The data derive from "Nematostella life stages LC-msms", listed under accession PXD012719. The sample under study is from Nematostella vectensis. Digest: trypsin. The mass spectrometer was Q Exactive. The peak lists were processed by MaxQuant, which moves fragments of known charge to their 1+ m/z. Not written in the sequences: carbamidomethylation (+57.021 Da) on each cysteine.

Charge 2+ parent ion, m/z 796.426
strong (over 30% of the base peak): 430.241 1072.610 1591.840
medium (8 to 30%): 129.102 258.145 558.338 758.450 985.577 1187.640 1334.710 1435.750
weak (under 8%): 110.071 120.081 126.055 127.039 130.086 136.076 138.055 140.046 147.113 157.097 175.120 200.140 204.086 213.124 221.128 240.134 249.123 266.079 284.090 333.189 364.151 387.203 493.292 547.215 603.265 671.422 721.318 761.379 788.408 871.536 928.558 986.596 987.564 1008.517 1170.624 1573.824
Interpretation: GVTFDSGGISLKPSAR
Posterior probability: 0.99
Close rivals: none
Chemical formula: C69H114N20O23
Calculated mass: 1590.8366 Da
Explained intensity: 88%
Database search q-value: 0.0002
Protein: Cytosol aminopeptidase (NEMVEDRAFT_v1g247890, A7SX56)
Position in protein: 296-311
Protein's organism: Nematostella vectensis
Order not fixed by the main ion series: G1-V2, S14-A15
Fragment matches:
mz,ion
175.12,y1
333.19,y3
430.24,y4
558.34,y5
671.42,y6
758.45,y7
871.54,y8
928.56,y9
985.58,y10
493.29,y10^2
1072.61,y11
1187.64,y12
1334.71,y13
1435.75,y14
157.10,b2
258.15,b3
721.32,b8
1170.62,y12-NH3
240.13,b3-H2O
387.20,b4-H2O
129.10,a2
1591.84,precursor
221.13,internal TF-CO
249.12,internal TF
364.15,internal TFD
120.08,F immonium